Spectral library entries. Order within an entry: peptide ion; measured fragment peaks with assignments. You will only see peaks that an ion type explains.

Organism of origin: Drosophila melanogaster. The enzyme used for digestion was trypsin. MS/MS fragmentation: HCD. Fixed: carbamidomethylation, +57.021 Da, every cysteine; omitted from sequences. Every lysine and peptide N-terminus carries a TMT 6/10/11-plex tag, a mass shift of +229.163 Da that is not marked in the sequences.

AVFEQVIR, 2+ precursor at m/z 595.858
101.071[21] <Q immonium>,
120.081[32] <F immonium>,
158.093[15] <y1-NH3+>,
175.119[100] <y1+>,
230.170[87] <intact tag>,
271.176[21] <y2-NH3+>,
273.212[31] <a1+>,
301.207[37] <b1+>,
357.178[13] <internal-EQV>,
400.276[63] <b2+>,
405.177[15] <internal-FEQ>,
515.331[31] <y4+>,
547.344[50] <b3+>,
648.395[10] <a4+>,
676.388[66] <b4+>,
804.447[48] <b5+>
Estimated probability: 0.95

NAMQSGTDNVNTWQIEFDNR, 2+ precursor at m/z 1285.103
120.081[6] <F immonium>,
158.093[8] <y1-NH3+>,
159.092[8] <W immonium>,
175.119[30] <y1+>,
216.098[8] <internal-QS>,
230.170[45] <intact tag>,
272.136[27] <y2-NH3+>,
289.162[100] <y2+>,
315.146[5] <internal-WQ>,
316.219[9] <a1+>,
344.213[44] <b1+>,
387.162[4] <y3-NH3+>,
387.256[18] <a2+>,
404.190[4] <y3+>,
415.251[50] <b2+>,
518.297[10] <a3+>,
534.227[3] <y4-NH3+>,
546.293[35] <b3+>,
551.258[18] <y4+>,
646.357[10] <a4+>,
674.352[32] <b4+>,
680.299[6] <y5+>,
761.382[6] <b5+>,
793.384[6] <y6+>,
818.402[6] <b6+>,
919.451[5] <b7+>,
921.445[5] <y7+>,
922.447[5] <y7+ 13C>,
1034.482[18] <b8+>,
1107.527[5] <y8+>,
1131.498[4] <b9-NH3+>,
1148.523[10] <b9+>,
1247.590[4] <b10+>,
1276.597[6] <prec-NH3++>,
1322.611[7] <y10+>,
1535.723[12] <y12+>,
1536.730[20] <y12+ 13C>
Estimated probability: 0.99

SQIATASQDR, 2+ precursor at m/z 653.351
101.071[10] <Q immonium>,
112.087[11] <R-NH3 immonium>,
145.097[8] <internal-AT-CO>,
155.082[11] <internal-AT-H2O>,
158.093[20] <y1-NH3+>,
173.092[12] <internal-AT>,
175.119[100] <y1+>,
185.128[5] <internal-IA>,
198.087[10] <internal-SQ-H2O>,
214.155[7] <internal-QI-CO>,
216.098[34] <internal-SQ>,
230.170[86] <intact tag>,
242.150[7] <internal-QI>,
244.093[9] <internal-QD>,
269.125[11] <internal-ASQ-H2O>,
273.120[13] <y2-NH3+>,
287.135[8] <internal-ASQ>,
289.207[13] <a1+>,
290.146[10] <y2+>,
317.202[28] <b1+>,
331.124[6] <internal-SQD>,
401.178[11] <y3-NH3+>,
417.266[18] <a2+>,
445.261[70] <b2+>,
530.350[15] <a3+>,
558.345[38] <b3+>,
629.383[31] <b4+>,
702.434[6] <a5+>,
712.421[10] <b5-H2O+>,
730.430[9] <b5+>,
748.358[10] <y7+>,
801.469[6] <b6+>
Estimated probability: 0.99